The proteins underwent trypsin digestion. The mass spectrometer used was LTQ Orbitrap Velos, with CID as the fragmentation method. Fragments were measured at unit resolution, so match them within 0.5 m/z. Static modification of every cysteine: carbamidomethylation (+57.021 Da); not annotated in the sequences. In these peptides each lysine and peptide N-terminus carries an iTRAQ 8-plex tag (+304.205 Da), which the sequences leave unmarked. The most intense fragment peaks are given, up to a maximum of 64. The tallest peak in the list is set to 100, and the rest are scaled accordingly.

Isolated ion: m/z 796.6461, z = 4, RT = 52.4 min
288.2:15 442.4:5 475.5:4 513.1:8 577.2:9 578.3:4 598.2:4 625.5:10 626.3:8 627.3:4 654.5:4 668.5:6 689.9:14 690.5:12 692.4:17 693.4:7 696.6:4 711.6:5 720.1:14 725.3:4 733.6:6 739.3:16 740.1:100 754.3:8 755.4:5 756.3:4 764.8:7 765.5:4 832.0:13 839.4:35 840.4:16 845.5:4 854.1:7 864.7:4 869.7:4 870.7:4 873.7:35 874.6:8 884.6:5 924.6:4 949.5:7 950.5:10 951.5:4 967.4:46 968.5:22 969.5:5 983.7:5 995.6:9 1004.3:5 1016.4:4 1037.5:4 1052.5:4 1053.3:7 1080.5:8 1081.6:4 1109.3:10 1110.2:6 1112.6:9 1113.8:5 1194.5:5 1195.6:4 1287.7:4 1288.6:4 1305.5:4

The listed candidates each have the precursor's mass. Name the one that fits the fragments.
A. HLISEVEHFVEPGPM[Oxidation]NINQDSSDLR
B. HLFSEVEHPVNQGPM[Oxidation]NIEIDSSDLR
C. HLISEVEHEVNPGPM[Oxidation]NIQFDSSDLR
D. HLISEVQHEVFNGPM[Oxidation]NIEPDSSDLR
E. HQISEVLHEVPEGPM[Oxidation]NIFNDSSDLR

Result: C, HLISEVEHEVNPGPM[Oxidation]NIQFDSSDLR. The number of matched b and y ions is 15 for A, 12 for B, 25 for C, 16 for D and 11 for E.

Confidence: 0.99
Fragment matches: y(2) at 288.2; y(5) at 577.2; y(6) at 692.4; y(7) at 839.4; y(8) at 967.4; y(9) at 1080.5; y(10) at 1194.5; y(12)^2 at 720.1; y(15)^2 at 854.1; b(1) at 442.4; b(3) at 668.5; b(5) at 884.6; b(6) at 983.7; b(7) at 1112.6; b(8)^2 at 625.5; b(9)^2 at 689.9; b(13)^2 at 873.7; b(15)^2 at 995.6; b(16)^2 at 1052.5; b(17)^2 at 1109.3; y(8)-H2O at 949.5; y(8)-NH3 at 950.5; b(10)^2 or y(13)-H2O^2 at 739.3; y(5) M+1 at 578.3; y(6) M+1 at 693.4; y(7) M+1 at 840.4; y(8)-NH3 M+1 at 951.5; y(8) M+1 at 968.5; y(9) M+1 at 1081.6; b(7) M+1 at 1113.8; y(10) M+1 at 1195.6